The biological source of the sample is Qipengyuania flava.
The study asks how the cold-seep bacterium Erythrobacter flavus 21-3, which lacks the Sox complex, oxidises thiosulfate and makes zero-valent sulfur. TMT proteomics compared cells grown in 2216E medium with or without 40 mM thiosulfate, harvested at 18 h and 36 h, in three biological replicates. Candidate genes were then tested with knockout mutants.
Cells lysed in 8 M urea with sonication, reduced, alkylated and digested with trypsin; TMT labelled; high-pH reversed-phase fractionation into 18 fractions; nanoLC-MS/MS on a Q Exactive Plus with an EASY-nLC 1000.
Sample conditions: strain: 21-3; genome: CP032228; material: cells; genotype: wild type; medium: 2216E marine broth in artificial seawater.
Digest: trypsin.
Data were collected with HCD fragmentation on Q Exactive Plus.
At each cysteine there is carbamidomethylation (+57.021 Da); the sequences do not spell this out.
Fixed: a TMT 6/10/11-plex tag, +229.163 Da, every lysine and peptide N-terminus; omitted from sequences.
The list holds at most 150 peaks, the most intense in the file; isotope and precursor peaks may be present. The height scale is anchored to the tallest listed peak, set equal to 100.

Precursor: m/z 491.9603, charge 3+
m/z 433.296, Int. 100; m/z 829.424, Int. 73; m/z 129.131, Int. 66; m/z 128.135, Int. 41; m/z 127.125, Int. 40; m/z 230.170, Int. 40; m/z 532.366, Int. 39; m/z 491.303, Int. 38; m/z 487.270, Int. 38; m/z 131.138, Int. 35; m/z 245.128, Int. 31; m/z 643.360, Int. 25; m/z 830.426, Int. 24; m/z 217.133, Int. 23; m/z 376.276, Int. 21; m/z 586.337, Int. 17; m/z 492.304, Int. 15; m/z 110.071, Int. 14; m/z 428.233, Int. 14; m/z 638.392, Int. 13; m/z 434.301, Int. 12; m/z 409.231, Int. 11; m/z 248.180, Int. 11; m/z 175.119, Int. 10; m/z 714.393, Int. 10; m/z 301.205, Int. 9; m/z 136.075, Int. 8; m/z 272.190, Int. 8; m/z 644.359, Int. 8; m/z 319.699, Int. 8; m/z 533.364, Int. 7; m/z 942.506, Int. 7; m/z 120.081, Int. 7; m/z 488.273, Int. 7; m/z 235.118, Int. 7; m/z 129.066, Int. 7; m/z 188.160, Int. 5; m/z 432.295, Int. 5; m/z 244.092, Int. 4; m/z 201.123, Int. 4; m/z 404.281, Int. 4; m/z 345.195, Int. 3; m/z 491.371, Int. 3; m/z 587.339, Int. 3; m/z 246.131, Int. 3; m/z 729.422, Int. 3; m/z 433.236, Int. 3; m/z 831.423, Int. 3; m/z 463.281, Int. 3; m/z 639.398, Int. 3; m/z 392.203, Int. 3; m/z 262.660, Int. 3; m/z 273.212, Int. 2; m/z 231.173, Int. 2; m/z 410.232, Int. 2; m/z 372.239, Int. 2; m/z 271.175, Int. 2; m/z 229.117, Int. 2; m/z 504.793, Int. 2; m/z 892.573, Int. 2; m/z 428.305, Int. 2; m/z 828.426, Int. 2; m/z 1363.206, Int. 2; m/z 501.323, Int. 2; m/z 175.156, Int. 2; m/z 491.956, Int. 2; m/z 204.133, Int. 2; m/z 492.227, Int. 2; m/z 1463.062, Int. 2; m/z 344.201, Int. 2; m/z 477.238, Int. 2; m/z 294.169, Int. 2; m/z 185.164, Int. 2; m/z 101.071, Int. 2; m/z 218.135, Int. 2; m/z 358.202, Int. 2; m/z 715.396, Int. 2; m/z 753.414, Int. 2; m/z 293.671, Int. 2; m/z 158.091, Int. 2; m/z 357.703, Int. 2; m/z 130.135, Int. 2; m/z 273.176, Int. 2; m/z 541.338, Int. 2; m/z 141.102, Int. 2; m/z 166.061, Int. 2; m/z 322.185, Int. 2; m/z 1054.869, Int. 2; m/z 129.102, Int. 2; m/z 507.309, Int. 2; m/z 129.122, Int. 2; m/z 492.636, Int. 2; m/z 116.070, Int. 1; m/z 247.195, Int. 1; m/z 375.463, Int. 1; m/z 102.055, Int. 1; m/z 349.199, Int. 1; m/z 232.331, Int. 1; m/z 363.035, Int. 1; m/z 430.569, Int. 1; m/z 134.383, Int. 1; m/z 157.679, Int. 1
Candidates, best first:
- AADVGADLVGK - 99%
Modified residues: only the fixed ones
Molecular formula: C59[13C]8H114N14[15N]2O20
Calculated monoisotopic mass: 1472.8604 Da
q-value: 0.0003
Protein match: K(+)-insensitive pyrophosphate-energized proton pump (hppA, A0A5P6NB14)
Neutral mass: 1472.859 Da
Explained peaks: 376.276 (y1), 433.296 (y2), 532.366 (y3), 301.205 (b1), 372.239 (b2), 487.270 (b3), 586.337 (b4), 643.360 (b5), 714.393 (b6), 829.424 (b7), 942.506 (b8), 273.212 (a1), 491.956 (precursor^3+), 101.071 (GA-CO internal), 129.066 (GA internal), 201.123 (DL-CO internal), 229.117 (DL internal), 244.092 (GAD internal), 230.170 (tag ion), 127.125 (reporter), 128.135 (reporter), 129.131 (reporter), 130.135 (reporter), 131.138 (reporter), 231.173 (tag ion isotope), 434.301 (y2 isotope), 488.273 (b3 isotope), 533.364 (y3 isotope), 587.339 (b4 isotope), 644.359 (b5 isotope), 715.396 (b6 isotope), 830.426 (b7 isotope), 831.423 (b7 2nd isotope)